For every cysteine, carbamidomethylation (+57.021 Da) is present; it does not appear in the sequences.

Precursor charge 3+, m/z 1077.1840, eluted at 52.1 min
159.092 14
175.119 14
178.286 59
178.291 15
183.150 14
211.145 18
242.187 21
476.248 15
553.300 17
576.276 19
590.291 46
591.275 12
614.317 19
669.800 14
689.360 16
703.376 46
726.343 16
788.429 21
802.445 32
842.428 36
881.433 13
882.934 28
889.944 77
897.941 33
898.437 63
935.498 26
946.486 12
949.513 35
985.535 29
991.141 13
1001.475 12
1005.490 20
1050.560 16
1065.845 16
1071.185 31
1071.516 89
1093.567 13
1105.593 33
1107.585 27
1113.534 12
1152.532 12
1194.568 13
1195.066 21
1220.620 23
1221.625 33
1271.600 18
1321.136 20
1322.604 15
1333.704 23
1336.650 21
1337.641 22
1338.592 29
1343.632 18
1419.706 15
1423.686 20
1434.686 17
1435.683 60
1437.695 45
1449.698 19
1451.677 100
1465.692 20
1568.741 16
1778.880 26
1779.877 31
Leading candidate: DIKEQEVYM[Oxidation]GEIPLMTDNGTFVINGTE[Methyl]R, 85%; alternatively another sequence or form, 15%
Mods: oxidation on M9 and methylation on E27 | Monoisotopic mass: 3228.5319 Da | Matched intensity: 58% | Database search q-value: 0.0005 | Protein match: DNA-directed RNA polymerase subunit beta (rpoB, P0A8V4) | Species: Escherichia coli
Fragment annotation: b12 (1451.677); p-NH3+++ (1071.516); y16++ (889.944); y5 (590.291); y6 (703.376); y13 (1437.695); b7 (842.428); y8 (949.513); y11 (1221.625); y7 (802.445); y16 13C (1779.877); p-H2O+++ (1071.185); b11 (1338.592); y10 (1107.585); y16 (1778.880); y21++ 13C (1195.066); y12 (1336.650); int IK (242.187); a12 (1423.686); b8 (1005.490); b5 (614.317); int IP (211.145); b12++ (726.343); y9 (1050.560); y14 (1568.741); y4 (476.248); int IP-CO (183.150); y1 (175.119); b11++ (669.800); y16-NH3++ (881.433); y21++ (1194.568); y17++ (946.486); b9 (1152.532)

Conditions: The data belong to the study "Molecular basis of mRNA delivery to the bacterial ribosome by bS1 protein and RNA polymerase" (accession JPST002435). The sample under study is from Escherichia coli. Sample conditions: fraction: peptide SEC fraction 6. The proteins had been digested by trypsin. Data were collected with HCD fragmentation on Orbitrap Fusion Lumos.